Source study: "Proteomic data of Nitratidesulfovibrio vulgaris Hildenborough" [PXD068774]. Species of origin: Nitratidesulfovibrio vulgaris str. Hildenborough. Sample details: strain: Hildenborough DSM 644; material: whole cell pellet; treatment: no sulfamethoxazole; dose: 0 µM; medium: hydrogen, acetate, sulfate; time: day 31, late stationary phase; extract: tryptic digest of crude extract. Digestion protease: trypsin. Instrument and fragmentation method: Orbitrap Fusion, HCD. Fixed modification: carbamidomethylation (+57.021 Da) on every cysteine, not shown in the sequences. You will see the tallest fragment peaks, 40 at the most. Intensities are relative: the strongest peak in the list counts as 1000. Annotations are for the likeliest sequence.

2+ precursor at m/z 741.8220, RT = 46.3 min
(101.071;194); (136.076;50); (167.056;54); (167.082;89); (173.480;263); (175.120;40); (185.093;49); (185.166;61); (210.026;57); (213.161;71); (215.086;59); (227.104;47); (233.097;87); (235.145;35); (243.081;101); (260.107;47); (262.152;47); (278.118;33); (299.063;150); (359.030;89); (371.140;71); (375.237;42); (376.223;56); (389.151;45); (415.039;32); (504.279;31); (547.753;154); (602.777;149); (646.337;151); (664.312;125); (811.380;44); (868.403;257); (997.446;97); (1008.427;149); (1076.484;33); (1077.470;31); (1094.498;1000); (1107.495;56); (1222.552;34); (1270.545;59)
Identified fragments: 1094.498 y9, 868.403 y7, 101.071 imm(Q), 547.753 y9++, 602.777 y10-H2O++, 664.312 y5, 243.081 b2-H2O, 997.446 y8, 233.097 a2, 371.140 b3-H2O, 262.152 y2, 227.104 internal PE, 260.107 internal MQ, 389.151 b3, 811.380 y6, 375.237 y3, 175.120 y1, 1222.552 y10, 1076.484 y9-H2O, 504.279 y4, 1077.470 y9-NH3
Ranking:
1. EMQPEGFCEISR (99%)
PTMs: only the fixed ones; Molecular formula: C61H95N17O22S2; Explained intensity: 63%; Bonds covered: 10 of 11; Source protein: Formate dehydrogenase, alpha subunit, selenocysteine-containing (fdnG-2, Q728X0); Order not fixed by the main ion series: E1-M2